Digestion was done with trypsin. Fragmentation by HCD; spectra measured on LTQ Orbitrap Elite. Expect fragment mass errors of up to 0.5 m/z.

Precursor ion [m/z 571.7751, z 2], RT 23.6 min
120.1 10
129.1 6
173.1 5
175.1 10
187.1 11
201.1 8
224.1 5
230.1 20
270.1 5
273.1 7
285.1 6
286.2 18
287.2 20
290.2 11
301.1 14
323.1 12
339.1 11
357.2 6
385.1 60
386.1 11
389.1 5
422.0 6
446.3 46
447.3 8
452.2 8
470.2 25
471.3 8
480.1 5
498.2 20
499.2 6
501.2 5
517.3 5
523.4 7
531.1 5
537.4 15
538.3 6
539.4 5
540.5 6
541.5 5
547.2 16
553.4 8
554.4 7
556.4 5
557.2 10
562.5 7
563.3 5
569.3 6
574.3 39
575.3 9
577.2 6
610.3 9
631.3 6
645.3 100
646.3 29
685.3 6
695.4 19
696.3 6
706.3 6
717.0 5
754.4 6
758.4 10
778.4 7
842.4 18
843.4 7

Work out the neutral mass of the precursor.
With 1.00728 as the proton mass, (m/z − 1.00728) × 2 = 1141.536 Da.

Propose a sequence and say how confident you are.
* [Gln->pyro-Glu]-QSADIAQGVDR | firm

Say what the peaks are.
175.1 (y(1)), 290.2 (y(2)), 389.1 (y(3)), 446.3 (y(4)), 574.3 (y(5)), 645.3 (y(6)), 758.4 (y(7)), 270.1 (b(3)), 385.1 (b(4)), 498.2 (b(5)), 569.3 (b(6)), 754.4 (b(8)), 273.1 (y(2)-NH3), 556.4 (y(5)-H2O), 557.2 (y(5)-NH3), 480.1 (b(5)-H2O), 357.2 (a(4)), 470.2 (a(5)), 386.1 (b(4) iso1), 447.3 (y(4) iso1), 499.2 (b(5) iso1), 575.3 (y(5) iso1), 646.3 (y(6) iso1)